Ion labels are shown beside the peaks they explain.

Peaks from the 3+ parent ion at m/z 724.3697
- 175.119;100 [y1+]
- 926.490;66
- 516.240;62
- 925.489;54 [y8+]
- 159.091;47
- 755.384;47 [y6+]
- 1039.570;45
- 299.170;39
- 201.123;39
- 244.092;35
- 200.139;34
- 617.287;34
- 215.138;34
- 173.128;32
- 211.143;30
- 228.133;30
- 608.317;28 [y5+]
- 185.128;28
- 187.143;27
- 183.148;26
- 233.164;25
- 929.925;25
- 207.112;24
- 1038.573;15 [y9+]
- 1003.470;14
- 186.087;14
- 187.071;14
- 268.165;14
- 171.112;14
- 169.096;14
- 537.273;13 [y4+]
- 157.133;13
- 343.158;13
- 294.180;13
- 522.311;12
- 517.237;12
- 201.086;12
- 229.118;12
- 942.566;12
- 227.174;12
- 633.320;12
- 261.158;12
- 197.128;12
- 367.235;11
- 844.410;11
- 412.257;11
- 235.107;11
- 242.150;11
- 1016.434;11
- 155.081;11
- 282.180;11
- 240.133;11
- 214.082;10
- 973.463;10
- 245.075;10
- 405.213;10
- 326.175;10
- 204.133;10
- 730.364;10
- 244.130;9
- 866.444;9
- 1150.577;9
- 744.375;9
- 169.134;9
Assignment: M(+15.99)QTGGIAGASGSVLGIFANTFR (confidence 0.90)
PTMs: oxidation on M1
Precursor mass error: +1.5 ppm
Matched intensity: 19%
Cleavages seen: 6 of 21
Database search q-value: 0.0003
Protein's organism: Phaeodactylum tricornutum

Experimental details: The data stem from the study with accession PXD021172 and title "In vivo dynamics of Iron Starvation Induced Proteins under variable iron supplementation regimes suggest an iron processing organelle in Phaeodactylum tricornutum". Organism: Phaeodactylum tricornutum. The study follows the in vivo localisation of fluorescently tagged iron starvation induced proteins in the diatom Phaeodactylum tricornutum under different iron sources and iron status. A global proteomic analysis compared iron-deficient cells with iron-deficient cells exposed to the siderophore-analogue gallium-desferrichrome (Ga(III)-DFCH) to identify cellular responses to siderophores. The sample: material: cells. For digestion, trypsin was used. Tandem mass spectra were obtained on Q Exactive Plus.